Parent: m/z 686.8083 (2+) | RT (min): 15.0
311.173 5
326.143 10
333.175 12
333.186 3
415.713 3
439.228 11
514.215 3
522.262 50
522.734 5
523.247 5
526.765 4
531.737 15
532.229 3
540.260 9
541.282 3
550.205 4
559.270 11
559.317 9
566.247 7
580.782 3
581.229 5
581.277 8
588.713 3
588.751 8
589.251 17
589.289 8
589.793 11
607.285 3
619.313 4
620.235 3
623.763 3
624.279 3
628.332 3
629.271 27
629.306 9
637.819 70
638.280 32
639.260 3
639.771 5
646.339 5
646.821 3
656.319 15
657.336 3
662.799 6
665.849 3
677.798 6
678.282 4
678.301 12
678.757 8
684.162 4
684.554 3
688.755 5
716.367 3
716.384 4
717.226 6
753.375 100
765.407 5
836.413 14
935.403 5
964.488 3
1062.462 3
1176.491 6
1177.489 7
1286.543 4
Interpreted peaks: y3 +GEK = 333.175 | y5 +PE = 559.270 | y6 +P = 656.319 | y7 +P = 753.375 | y9 +QT(ph) = 1062.462 | y9(2+) = 531.737 | y10 +N = 1176.491 | y10(2+) = 588.751 | y11(2+) +V = 638.280 | b3 +PVN = 311.173 | b4 +Q = 439.228 | b5 +T(ph) = 620.235 | y8-H3PO4 = 836.413 | y9-H3PO4 = 964.488 | y11-H3PO4(2+) = 589.289 | y11-H2O(2+) = 629.271 | b5-H3PO4 = 522.262 | b6-H3PO4 = 619.313 | b7-H3PO4 = 716.367 | prec-H3PO4(2+) = 637.819 | prec-H2O(2+) = 677.798 | prec-NH3(2+) = 678.301 | y11-H3PO4(2+) 13C = 589.793 | y10 13C = 1177.489
Best candidate: PVNQT(ph)PPPEGEK
Confidence in the match: 99%
Chemical formula: C56H90N15O23P; Precursor error: -3.7 ppm; Share of listed intensity explained: 68%; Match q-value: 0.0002; Taxon: Homo sapiens; Measured neutral mass: 1371.602 Da; Stretches of unproven order: P8-E9, G10-K12

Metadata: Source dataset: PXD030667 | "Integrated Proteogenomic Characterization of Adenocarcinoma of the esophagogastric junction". Species sampled: Homo sapiens. Digestion protease: trypsin. Instrument of acquisition: autoflex.